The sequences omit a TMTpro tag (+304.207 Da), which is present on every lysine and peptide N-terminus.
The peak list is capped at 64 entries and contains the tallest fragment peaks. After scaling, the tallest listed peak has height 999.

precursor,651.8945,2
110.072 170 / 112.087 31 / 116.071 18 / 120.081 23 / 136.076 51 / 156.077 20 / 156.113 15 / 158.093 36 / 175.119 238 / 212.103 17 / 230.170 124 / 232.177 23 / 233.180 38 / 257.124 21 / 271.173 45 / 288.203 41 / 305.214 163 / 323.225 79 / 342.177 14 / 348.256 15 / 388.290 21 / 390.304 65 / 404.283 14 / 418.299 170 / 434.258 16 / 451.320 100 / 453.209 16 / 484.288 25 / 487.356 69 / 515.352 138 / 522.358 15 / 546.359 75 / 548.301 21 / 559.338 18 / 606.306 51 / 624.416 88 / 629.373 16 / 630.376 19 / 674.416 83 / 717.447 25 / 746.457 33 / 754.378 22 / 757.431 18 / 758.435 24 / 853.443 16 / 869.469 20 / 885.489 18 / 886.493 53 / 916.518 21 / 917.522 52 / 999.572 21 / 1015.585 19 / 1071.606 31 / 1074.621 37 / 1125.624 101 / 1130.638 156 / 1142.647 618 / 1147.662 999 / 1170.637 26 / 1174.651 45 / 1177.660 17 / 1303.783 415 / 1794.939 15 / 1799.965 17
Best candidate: LQQAGNVLR, 0.99
Modifications: only the fixed ones | Molecular formula: C50[13C]7H100N16[15N]2O16 | Share of listed intensity explained: 21% | Cleavages seen: 6 of 8 | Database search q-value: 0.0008 | Taxon: Homo sapiens | Measured neutral mass: 1301.774 Da | Stretches of unproven order: A4-N6
Peak labels: 112.087: Imm-R-NH3, 158.093: y1-NH3+, 175.119: y1+, 271.173: y2-NH3+, 288.203: y2+, 305.214: tag ion, 390.304: a1+, 418.299: b1+, 484.288: y4-NH3+, 546.359: b2+, 629.373: y6+, 674.416: b3+, 757.431: y7+, 885.489: y8+, 916.518: b6+, 1015.585: b7+

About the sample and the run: Taxonomy: Homo sapiens. The peptides result from digestion with trypsin. Spectrometer: Q Exactive HF-X. Fragments with a clear isotope pattern were recalculated as singly charged ions.